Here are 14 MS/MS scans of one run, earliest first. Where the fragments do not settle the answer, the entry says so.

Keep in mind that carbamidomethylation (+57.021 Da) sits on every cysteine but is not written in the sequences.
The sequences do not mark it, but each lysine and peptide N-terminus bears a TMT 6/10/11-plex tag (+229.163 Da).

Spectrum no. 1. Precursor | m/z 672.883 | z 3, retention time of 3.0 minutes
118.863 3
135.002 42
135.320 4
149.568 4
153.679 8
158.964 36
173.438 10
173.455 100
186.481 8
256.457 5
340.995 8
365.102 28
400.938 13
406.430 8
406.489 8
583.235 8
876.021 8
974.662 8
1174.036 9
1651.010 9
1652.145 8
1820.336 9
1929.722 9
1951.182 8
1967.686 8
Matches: no peptide assigned

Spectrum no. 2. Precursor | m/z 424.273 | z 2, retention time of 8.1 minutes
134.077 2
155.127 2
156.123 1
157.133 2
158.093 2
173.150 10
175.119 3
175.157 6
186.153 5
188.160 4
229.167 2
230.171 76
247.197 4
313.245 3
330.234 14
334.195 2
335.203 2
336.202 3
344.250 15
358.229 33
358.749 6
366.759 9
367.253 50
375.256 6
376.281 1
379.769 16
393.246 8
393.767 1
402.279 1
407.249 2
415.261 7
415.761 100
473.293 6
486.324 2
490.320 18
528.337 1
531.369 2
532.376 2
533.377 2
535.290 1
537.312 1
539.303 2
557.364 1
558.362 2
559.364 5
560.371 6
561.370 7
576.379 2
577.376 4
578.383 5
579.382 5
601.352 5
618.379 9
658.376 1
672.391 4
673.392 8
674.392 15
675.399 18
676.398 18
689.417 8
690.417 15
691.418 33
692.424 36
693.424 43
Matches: no confident match

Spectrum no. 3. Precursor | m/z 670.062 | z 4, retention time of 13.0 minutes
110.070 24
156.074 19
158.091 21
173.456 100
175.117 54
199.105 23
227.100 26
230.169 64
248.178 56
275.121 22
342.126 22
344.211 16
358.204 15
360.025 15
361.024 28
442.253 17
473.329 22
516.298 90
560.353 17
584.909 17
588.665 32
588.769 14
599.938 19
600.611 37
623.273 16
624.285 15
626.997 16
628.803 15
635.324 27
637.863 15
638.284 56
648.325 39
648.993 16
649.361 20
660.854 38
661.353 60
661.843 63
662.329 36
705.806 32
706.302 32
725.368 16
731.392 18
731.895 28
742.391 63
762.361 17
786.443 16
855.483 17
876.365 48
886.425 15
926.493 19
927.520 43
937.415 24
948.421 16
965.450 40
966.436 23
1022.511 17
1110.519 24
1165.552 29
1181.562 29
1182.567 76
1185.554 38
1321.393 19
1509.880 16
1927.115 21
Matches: no reliable match

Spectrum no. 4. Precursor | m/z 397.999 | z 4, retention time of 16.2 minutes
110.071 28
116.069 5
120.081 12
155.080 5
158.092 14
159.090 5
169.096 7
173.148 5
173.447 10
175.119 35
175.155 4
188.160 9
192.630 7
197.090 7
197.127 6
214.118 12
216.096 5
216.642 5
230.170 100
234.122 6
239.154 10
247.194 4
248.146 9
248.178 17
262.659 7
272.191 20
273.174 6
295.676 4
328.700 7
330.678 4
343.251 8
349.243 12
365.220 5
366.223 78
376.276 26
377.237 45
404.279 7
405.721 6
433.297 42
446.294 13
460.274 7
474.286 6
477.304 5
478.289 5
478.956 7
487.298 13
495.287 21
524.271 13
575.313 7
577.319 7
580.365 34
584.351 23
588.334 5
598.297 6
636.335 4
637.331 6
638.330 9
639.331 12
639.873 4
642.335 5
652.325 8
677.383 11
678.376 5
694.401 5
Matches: no peptide assigned

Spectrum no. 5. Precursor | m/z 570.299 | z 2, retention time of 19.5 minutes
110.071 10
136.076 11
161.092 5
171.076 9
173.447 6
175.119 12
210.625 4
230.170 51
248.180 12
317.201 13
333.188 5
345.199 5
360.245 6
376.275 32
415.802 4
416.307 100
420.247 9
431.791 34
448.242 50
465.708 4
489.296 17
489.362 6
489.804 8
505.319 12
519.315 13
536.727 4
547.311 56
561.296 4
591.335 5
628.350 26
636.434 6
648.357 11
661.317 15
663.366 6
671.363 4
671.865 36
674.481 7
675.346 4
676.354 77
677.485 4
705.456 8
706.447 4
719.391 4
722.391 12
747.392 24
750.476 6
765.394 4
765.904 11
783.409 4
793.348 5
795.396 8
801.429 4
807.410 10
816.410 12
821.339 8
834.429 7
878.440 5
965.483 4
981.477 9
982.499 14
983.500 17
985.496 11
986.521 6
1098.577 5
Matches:
1. DVFSEASR [about even, 50%]
2. none of these [about even, 50%]
Fragment matches: {"cleaved tag": 230.170, "a1": 317.201, "y1": 175.119, "b5": 807.410, "y7": 795.396, "b6": 878.440, "b3": 591.335, "y3": 333.188, "b1": 345.199, "b7": 965.483, "precursor-H2O 2+": 561.296}

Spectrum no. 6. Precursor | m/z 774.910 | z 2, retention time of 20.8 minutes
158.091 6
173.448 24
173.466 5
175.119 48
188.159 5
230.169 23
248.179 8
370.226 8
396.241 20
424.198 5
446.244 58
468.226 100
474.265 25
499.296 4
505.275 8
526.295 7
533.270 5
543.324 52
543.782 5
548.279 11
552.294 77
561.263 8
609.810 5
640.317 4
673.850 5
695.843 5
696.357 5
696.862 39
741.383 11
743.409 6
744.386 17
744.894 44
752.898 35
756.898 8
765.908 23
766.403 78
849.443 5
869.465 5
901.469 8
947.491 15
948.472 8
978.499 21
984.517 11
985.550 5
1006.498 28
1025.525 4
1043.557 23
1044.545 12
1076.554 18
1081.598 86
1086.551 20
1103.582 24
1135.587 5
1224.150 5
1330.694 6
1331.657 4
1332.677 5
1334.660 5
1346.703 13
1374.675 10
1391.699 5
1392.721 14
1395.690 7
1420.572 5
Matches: unidentified

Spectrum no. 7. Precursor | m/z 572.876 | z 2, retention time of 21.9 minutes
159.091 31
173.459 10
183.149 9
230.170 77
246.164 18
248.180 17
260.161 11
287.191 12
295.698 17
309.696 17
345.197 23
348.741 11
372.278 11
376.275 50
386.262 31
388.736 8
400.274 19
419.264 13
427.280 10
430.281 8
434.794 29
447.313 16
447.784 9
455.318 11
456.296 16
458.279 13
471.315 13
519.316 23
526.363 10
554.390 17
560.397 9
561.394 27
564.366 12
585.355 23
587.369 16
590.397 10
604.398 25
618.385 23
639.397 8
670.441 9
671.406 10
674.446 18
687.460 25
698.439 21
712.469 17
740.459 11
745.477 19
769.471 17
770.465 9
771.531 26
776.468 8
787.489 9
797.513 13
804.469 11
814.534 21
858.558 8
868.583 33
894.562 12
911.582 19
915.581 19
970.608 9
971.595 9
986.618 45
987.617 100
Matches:
1. GLANLAK [about even, 45%]
2. GIANIAK [about even, 45%]
Leucine and isoleucine cannot be told apart here.
Fragment matches (first sequence): {"cleaved tag": 230.170, "y1": 376.275, "b4": 585.355, "b5": 698.439, "b2": 400.274, "y5": 745.477, "y4": 674.446, "b6": 769.471, "y2": 447.313, "b3": 471.315, "b1": 287.191, "precursor-NH3 2+": 564.366, "a2": 372.278, "y3": 560.397, "a5": 670.441, "y2-NH3": 430.281, "y6": 858.558}

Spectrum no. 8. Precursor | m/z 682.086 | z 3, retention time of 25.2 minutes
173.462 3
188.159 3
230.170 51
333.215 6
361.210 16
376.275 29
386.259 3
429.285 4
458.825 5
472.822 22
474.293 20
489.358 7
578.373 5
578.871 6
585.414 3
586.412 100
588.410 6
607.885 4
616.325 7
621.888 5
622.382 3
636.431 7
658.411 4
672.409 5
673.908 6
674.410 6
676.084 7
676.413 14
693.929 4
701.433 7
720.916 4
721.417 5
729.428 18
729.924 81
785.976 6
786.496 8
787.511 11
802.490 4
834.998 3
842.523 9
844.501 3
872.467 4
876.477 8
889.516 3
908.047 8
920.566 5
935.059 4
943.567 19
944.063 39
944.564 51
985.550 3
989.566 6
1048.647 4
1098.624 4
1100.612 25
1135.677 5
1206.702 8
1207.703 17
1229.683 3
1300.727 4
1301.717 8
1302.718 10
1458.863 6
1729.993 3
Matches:
1. MLIKPNSTDPLK [almost certain, 99%]
Intensity explained: 60%
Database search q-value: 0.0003
Order not fixed by the main ion series: P5-N6
Fragment matches: {"y3": 586.412, "b9 2+": 729.924, "cleaved tag": 230.170, "y1": 376.275, "y8": 1100.612, "b4 2+": 472.822, "b2": 474.293, "y9 2+": 729.428, "b1": 361.210, "precursor-NH3 3+": 676.413, "y11 2+": 842.523, "y2": 489.358, "y4": 701.433, "precursor-H2O 3+": 676.084, "b6 2+ M+1": 578.871, "a1": 333.215, "y10 2+": 785.976, "b7 2+": 621.888, "b6 2+": 578.373, "b9-NH3 2+": 721.417, "b8 2+": 672.409, "y5": 802.490, "b9-H2O 2+": 720.916, "b11 2+": 834.998, "y6": 889.516, "y7-H2O": 985.550}
Probable co-eluting peptide: SGAGNIFIK/2 at m/z 682.92, with b5 616.325, y3 636.431, b7 876.477, b8 989.566

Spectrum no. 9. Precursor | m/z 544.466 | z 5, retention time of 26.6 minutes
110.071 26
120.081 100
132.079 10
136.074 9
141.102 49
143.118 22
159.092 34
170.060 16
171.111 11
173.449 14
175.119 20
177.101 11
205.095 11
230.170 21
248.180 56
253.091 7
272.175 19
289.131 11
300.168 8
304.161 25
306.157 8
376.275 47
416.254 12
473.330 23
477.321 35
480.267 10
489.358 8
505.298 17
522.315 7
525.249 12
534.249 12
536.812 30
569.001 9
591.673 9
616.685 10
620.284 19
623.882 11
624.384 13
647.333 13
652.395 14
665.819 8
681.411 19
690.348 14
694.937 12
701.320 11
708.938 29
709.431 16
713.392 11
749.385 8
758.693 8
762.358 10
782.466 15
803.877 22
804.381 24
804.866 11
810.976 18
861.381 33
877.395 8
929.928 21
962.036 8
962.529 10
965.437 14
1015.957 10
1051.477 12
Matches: none found

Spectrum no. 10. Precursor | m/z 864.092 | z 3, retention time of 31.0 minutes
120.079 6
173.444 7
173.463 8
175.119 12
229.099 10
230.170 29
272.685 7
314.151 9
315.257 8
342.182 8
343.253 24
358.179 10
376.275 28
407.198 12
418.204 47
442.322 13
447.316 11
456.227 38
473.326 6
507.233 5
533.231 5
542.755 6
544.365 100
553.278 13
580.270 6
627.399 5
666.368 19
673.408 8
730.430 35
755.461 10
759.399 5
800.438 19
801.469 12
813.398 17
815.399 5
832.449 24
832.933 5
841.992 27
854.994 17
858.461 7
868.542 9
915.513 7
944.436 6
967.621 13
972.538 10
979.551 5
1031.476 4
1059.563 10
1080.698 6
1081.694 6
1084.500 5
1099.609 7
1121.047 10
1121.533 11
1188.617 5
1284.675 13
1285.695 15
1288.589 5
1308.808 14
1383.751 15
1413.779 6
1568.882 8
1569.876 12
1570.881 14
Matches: unknown

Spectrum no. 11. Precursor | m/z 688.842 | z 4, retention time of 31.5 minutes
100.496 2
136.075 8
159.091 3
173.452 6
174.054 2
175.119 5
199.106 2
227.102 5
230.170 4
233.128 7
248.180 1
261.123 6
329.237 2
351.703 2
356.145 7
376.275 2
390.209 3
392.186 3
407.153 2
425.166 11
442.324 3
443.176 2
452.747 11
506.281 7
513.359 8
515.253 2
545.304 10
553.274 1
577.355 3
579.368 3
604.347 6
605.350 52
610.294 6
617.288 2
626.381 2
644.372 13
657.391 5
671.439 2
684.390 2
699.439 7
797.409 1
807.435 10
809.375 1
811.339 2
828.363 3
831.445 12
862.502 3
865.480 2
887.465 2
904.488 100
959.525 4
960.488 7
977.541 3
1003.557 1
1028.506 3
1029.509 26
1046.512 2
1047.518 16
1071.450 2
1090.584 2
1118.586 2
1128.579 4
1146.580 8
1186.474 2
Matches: none found

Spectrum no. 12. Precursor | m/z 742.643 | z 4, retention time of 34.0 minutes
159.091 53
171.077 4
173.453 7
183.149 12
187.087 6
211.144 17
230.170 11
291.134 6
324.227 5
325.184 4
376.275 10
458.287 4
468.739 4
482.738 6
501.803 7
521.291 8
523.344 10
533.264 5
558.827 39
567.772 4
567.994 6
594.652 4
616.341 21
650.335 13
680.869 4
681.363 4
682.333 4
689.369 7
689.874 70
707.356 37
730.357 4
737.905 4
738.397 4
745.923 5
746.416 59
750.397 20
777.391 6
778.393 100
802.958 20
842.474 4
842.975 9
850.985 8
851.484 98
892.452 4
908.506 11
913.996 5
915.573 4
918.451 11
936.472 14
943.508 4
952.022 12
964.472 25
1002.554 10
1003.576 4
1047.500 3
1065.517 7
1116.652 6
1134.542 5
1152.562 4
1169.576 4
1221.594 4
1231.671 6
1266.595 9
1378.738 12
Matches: no peptide assigned

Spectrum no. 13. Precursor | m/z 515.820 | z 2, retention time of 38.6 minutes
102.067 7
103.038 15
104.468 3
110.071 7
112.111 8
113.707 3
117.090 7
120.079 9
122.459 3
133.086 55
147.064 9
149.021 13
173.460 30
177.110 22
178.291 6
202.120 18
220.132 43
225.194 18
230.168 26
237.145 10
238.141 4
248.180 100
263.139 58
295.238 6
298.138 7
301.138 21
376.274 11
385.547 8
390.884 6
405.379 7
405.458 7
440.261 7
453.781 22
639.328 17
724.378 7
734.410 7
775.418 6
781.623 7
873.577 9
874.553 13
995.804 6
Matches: not identified

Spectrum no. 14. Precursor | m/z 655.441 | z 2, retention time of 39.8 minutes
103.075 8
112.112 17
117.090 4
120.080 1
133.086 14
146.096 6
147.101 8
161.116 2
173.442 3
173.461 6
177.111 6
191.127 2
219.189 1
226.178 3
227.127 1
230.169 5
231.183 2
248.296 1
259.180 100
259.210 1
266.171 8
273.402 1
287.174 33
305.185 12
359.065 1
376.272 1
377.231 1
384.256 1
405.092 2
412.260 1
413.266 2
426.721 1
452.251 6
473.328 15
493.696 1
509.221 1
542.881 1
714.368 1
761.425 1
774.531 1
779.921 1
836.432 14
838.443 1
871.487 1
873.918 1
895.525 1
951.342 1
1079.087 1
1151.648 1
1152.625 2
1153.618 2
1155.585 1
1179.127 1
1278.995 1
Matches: unassigned

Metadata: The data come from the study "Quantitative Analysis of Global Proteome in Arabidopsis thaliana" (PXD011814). The sample is from Arabidopsis thaliana. Liquid nitrogen grinding, urea lysis, TCA precipitation, trypsin digestion, TMT 6-plex labelling, high pH RP-HPLC into 18 fractions, nanoLC-MS/MS on Q Exactive with EASY-nLC 1000. Experimental condition: material: seedling. Proteolysis: trypsin. Spectra were acquired by HCD fragmentation; the instrument was Q Exactive.